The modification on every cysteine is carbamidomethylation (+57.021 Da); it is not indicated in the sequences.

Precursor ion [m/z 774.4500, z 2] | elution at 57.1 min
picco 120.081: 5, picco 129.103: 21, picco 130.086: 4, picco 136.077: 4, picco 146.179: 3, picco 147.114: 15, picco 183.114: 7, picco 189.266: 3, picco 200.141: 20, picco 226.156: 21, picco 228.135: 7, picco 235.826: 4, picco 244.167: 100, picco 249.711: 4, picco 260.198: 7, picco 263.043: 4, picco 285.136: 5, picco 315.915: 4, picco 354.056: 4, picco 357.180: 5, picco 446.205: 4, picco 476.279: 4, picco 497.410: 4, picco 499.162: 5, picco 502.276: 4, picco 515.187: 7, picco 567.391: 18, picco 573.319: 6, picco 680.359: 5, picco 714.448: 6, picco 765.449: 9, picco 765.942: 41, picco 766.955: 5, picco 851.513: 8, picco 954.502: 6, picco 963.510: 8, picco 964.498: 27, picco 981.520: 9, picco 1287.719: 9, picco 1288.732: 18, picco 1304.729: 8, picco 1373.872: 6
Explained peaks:
- 147.114: y1 +K
- 244.167: y2 +P
- 567.391: y5 +PLI
- 714.448: y6 +F
- 851.513: y7 +H
- 228.135: b2 +QV
- 981.520: b8
- 1304.729: b11 +PLI
- 129.103: y1-H2O
- 130.086: y1-NH3
- 226.156: y2-H2O
- 680.359: b6-NH3
- 963.510: b8-H2O
- 964.498: b8-NH3
- 1287.719: b11-NH3
- 200.141: a2
- 765.449: p-H2O++
- 765.942: p-NH3++
- 285.136: HF internal
- 357.180: LEN internal
- 120.081: Imm-F
Shortlist: {"QVLENIHFPLIPK": "90%"}
Modified residues: none
Calculated mass: 1546.8871 Da
Error: -1.1 ppm
Explained intensity: 76%
Bond coverage: 6 of 12
Source protein: Kelch-like protein 36 (KLHL36, Q8N4N3)
Protein's organism: Homo sapiens

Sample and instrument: The sample was prepared from Homo sapiens. Protease used: trypsin. The peptide ions were fragmented by HCD.